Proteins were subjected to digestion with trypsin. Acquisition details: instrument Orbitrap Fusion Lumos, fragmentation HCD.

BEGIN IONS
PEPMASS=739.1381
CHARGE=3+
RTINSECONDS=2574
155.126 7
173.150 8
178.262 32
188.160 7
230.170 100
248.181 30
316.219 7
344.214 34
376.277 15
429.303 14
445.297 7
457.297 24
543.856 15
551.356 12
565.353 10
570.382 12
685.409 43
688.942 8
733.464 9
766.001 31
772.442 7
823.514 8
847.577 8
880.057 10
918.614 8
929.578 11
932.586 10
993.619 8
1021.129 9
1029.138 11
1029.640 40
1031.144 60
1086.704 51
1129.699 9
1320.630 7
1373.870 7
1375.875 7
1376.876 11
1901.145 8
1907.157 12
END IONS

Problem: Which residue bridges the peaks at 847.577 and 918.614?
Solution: A difference of 71.037 is observed; it matches alanine (A), residue mass 71.037.

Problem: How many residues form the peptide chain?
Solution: Residues: 12.

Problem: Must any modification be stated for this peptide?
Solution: Yes. The peptide carries the following: a TMT 6/10/11-plex tag on the N-terminus, a TMT 6/10/11-plex tag on K6, a TMT 6/10/11-plex tag on K11 and a TMT 6/10/11-plex tag on K12.

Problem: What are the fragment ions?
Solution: 230.170 is cleaved tag; 1086.704 is y6; 685.409 is b4; 344.214 is b1; 766.001 is y8²⁺; 457.297 is b2; 376.277 is y1; 543.856 is y6²⁺; 429.303 is a2; 570.382 is b3; 880.057 is y10²⁺; 565.353 is b6²⁺; 1129.699 is b6; 733.464 is precursor-NH3³⁺; 847.577 is y3; 823.514 is y9²⁺; 918.614 is y4; 316.219 is a1; 772.442 is b5; 445.297 is int SK(+229.16)

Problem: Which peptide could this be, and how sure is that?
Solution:
1. (+229.16)-NILDSK(+229.16)PAANK(+229.16)K(+229.16), high

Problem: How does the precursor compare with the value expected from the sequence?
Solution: The deviation from the calculated m/z of 739.1363 is +2.4 ppm.

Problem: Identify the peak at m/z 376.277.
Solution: mz=376.277; ion=y1; description=the last residue (K), charge 1+